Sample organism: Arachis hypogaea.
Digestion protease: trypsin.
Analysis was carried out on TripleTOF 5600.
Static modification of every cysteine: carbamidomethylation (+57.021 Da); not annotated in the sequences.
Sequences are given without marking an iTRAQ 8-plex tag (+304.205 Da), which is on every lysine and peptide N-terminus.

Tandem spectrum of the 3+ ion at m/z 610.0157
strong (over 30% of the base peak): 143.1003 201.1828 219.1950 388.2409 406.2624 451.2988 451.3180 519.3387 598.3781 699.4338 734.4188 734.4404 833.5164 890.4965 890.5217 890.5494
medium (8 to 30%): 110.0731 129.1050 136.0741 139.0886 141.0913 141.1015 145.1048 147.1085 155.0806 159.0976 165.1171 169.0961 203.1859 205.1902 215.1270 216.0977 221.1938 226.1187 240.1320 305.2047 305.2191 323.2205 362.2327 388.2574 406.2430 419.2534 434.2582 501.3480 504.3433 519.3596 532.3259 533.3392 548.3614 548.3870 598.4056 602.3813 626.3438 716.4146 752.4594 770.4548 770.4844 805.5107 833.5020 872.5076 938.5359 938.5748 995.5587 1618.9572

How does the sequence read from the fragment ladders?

Given a precursor m/z of 610.0157 and a charge of 3+, the neutral mass equals 1827.025 Da.

The y series is read from the C-terminus and starts from water plus a proton (19.018):
y1 451.3180: +432.3002 = K(+304.21)
y2 598.3781: +147.0601 = F
y3 699.4338: +101.0557 = T
y4 770.4844: +71.0506 = A
y6 938.5748: +168.0904 = tentatively A + P, order unknown
Gap from the last y ion to MH+: 889.46 = an unassigned stretch

b fragments, read from the N-terminus, starting with one proton (1.007):
b1 406.2624: +405.2551 = T with the terminal +304.21
b2 519.3387: +113.0763 = L/I
b4 734.4404: +215.1017 = tentatively N + T, or Q + S, order unknown
b5 833.5020: +99.0616 = V
b6 890.5217: +57.0197 = G

That gives TL(215.1017 Da)VG(168.0904 Da)ATFK; these steps do not settle the rest. Each L may be isoleucine.

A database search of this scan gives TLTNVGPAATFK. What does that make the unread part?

Gap 215.1017 -> TN (215.091)
Gap 168.0904 -> PA (168.090)
Total: 1827.072 Da calculated, 1827.025 Da from the precursor.

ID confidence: 0.99
Assignments: 451.3180 (y1); 598.3781 (y2); 699.4338 (y3); 770.4844 (y4); 938.5748 (y6); 406.2624 (b1); 519.3387 (b2); 734.4404 (b4); 833.5020 (b5); 890.5217 (b6); 752.4594 (y4-18); 602.3813 (b3-18); 716.4146 (b4-18); 872.5076 (b6-18); 805.5107 (a5); 226.1187 (int. GPA); 240.1320 (int. PAA)